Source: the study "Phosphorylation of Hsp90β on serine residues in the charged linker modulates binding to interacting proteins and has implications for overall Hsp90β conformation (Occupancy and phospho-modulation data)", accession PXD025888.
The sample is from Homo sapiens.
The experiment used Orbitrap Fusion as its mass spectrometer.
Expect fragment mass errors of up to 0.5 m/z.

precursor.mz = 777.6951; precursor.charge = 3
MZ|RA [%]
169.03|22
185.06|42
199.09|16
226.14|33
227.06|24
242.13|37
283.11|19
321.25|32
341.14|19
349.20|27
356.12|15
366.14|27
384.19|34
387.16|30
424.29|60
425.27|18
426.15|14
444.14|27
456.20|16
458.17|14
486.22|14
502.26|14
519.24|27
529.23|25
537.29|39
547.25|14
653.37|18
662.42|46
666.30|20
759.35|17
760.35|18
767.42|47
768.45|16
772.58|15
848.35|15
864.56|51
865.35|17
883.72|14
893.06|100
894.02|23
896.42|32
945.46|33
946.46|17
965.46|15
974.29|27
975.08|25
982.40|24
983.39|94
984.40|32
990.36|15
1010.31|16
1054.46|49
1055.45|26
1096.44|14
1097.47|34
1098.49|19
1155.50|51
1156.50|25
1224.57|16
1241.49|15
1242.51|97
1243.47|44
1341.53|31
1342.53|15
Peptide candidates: {"TGGPAYGPSSDVSTASETESEK[Label:13C(6)15N(2)]R[Label:13C(6)15N(4)]": "99%"}
Chemical formula: C82[13C]12H149N21[15N]6O41
Backbone bonds with an ion: 17 of 22
From protein: RNA-binding protein FXR2 (FXR2, P51116)
Position in protein: 438-460
Observed mass: 2330.063 Da
Order taken from the database: T1-P4, P8-S9, S20-E21
Marked peaks:
y(1): 185.06
y(2): 321.25
a(5): 356.12
b(5)-H2O: 366.14
b(5): 384.19
y(13)³⁺: 486.22
y(4)-H2O or a(6): 519.24
b(6)-H2O: 529.23
y(4): 537.29
b(6): 547.25
y(5): 666.30
a(9): 760.35
y(6): 767.42
y(6) M+1: 768.45
y(14)²⁺: 772.58
y(16)²⁺: 864.56
y(17)²⁺: 893.06
y(7): 896.42
y(8)-H2O or y(18)-H2O²⁺: 965.46
y(18)²⁺: 974.29
y(8): 983.39
y(8) M+1: 984.40
b(11): 990.36
y(19)²⁺: 1010.31
y(9): 1054.46
y(9) M+1: 1055.45
y(10): 1155.50
y(10) M+1: 1156.50
y(11)-H2O: 1224.57
y(11): 1242.51
y(11) M+1: 1243.47
y(12): 1341.53
y(12) M+1: 1342.53